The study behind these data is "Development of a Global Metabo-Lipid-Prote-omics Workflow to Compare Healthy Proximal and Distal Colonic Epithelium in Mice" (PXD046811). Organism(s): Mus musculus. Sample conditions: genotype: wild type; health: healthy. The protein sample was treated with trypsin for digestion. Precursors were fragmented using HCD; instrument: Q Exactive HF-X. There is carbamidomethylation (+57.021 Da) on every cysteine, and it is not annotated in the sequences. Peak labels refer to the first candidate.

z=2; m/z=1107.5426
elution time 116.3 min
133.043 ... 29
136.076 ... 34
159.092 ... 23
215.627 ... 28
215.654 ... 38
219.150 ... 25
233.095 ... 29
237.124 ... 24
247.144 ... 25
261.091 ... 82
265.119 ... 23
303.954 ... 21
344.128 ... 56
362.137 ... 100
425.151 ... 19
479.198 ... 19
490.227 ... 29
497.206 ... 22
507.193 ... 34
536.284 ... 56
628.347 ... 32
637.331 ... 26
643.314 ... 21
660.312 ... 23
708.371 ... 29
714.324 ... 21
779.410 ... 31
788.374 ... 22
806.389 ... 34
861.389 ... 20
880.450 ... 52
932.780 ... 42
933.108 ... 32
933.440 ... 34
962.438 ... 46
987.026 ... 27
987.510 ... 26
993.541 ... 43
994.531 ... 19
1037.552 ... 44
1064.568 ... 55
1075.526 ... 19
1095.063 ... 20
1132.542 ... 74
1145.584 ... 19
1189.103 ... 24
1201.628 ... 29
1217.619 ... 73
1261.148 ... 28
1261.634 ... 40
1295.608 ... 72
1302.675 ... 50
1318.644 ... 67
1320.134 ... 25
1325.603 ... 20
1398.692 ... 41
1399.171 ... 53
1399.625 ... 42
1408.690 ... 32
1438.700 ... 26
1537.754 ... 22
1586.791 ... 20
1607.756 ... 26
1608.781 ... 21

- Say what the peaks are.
  imm. Y at 136.076; imm. W at 159.092; a2+ at 219.150; b2+ at 247.144; y4+ at 490.227; b6-H2O+ at 660.312; y6+ at 714.324; b7-H2O+ at 788.374; b7+ at 806.389; y7+ at 861.389; y8+ at 962.438; y9+ at 1075.526; y10+ at 1132.542; y11+ at 1295.608; y12+ at 1408.690

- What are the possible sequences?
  {"VFSSWAQLYGITFSHPSWT": "secure"}

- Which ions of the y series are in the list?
  y4, y6, y7, y8, y9, y10, y11 and y12.

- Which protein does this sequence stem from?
  Alpha-N-acetylgalactosaminide alpha-2,6-sialyltransferase 6 (St6galnac6, Q9JM95), residues 315 to 333.